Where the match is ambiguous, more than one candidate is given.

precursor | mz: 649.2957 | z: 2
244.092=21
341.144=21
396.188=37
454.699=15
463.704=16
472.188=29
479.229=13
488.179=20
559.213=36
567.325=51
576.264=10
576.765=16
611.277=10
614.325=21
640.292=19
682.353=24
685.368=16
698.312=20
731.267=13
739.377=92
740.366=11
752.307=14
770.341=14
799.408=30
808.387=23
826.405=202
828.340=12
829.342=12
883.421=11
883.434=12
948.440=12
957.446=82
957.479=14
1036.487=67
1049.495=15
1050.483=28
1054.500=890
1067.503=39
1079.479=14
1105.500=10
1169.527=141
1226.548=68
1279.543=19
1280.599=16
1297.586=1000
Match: AGDPMSGDTYRK (99%)
Modified residues: none; Calculated mass: 1296.5769 Da; Error: -0.0 ppm; Explained intensity: 86%; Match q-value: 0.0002
Peak identities:
567.325 → y4
682.353 → y5 +D
739.377 → y6 +G
826.405 → y7 +S
957.446 → y8 +M
479.229 → y8^2+
1054.500 → y9 +P
1169.527 → y10 +D
1226.548 → y11 +G
244.092 → b3 +AGD
341.144 → b4 +P
472.188 → b5 +M
559.213 → b6 +S
731.267 → b8 +GD
1036.487 → y9-H2O
576.264 → y10-H2O^2+
640.292 → parent-H2O^2+
1297.586 → parent
488.179 → int. PMSGD

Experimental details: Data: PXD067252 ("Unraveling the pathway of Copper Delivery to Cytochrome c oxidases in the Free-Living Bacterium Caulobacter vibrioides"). Source organism: Caulobacter vibrioides NA1000. Conditions of this sample: strain: NA1000; material: whole cells. Protease for the digest: trypsin. The instrument was timsTOF Pro.